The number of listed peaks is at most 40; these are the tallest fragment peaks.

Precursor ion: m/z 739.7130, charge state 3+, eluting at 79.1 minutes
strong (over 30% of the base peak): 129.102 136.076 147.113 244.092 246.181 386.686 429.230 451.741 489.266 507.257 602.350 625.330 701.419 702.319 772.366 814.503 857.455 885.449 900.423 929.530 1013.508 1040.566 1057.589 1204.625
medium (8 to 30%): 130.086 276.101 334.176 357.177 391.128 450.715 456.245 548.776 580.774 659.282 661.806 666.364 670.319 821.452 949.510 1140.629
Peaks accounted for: 129.102 (y1-H2O+), 130.086 (y1-NH3+), 147.113 (y1+), 244.092 (internal-QD), 246.181 (y2+), 276.101 (internal-QM(ox)), 357.177 (internal-QDI), 386.686 (b6++), 391.128 (internal-M(ox)QD), 456.245 (internal-QDIV), 489.266 (y4+), 507.257 (b8++), 580.774 (b9++), 602.350 (y5+), 625.330 (b5+), 659.282 (internal-PREEM(ox)), 701.419 (y6+), 702.319 (b11++), 772.366 (b6+), 814.503 (y7+), 821.452 (b7-CH4SO+), 857.455 (a7+), 885.449 (b7+), 929.530 (y8+), 949.510 (b8-CH4SO+), 1013.508 (b8+), 1040.566 (y9-NH3+), 1057.589 (y9+), 1140.629 (y10-CH4SO+), 1204.625 (y10+)
Assignment: IPREEM(ox)LQM(ox)QDIVLNEVK (confident)
Intensity explained: 81%; Bonds covered: 12 of 17

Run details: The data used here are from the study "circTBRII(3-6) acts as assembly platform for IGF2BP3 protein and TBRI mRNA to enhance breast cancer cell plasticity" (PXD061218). Sample origin: Homo sapiens. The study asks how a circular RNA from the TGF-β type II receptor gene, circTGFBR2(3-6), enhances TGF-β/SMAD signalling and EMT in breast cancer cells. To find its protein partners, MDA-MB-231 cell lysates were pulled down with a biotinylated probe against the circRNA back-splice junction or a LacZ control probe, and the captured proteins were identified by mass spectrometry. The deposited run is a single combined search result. Sample details: strain: MDA-MB-231; material: cell lysate; extract: RNA pull-down with biotinylated antisense probe, on-bead tryptic digest. Peptides were generated by digestion with trypsin. Peptides were fragmented with HCD and the spectra were recorded on Orbitrap Exploris 480.